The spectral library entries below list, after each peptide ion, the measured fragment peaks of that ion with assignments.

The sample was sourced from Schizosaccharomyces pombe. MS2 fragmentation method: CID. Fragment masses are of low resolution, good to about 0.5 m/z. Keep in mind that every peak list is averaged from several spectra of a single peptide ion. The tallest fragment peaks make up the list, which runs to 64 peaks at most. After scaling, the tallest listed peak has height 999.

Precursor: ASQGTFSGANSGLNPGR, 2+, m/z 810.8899
• 329.20 → 995 y3
• 425.30 → 117 y4-H2O
• 443.30 → 746 y4
• 497.30 → 123
• 556.40 → 175 y5
• 557.30 → 124
• 574.30 → 209 b6-H2O
• 594.30 → 165
• 611.30 → 179
• 612.30 → 180
• 613.40 → 417 y6
• 630.50 → 123
• 661.30 → 283 b7-H2O
• 672.60 → 116
• 679.50 → 124
• 700.40 → 411 y7
• 722.80 → 392
• 725.50 → 232
• 732.10 → 390 y15++
• 758.00 → 295
• 759.40 → 118
• 766.50 → 143
• 771.50 → 172
• 775.50 → 273 y16++
• 780.00 → 214
• 784.50 → 245
• 789.30 → 179 b9-H2O
• 792.80 → 999
• 794.00 → 354
• 796.50 → 165
• 797.50 → 123
• 801.50 → 640
• 885.50 → 215 y9
• 886.60 → 157 y9 isotope
• 921.30 → 142 b10
• 942.50 → 750 y10
• 943.50 → 257 y10 isotope
• 990.30 → 174
• 991.50 → 927
• 992.50 → 719
• 1008.50 → 170 b11
• 1029.50 → 843 y11
• 1030.50 → 245 y11 isotope
• 1105.40 → 436
• 1106.50 → 253
• 1143.50 → 117
• 1160.60 → 424
• 1161.50 → 331
• 1162.80 → 124
• 1176.60 → 480 y12
• 1177.50 → 197 y12 isotope
• 1178.50 → 291 b13
• 1179.50 → 114 b13 isotope
• 1256.70 → 163
• 1257.50 → 277
• 1258.60 → 134
• 1274.50 → 466
• 1275.50 → 327
• 1276.60 → 180
• 1277.90 → 171
• 1292.40 → 792
• 1293.50 → 364
• 1334.60 → 284 y14
• 1335.60 → 157 y14 isotope
P(correct): 99%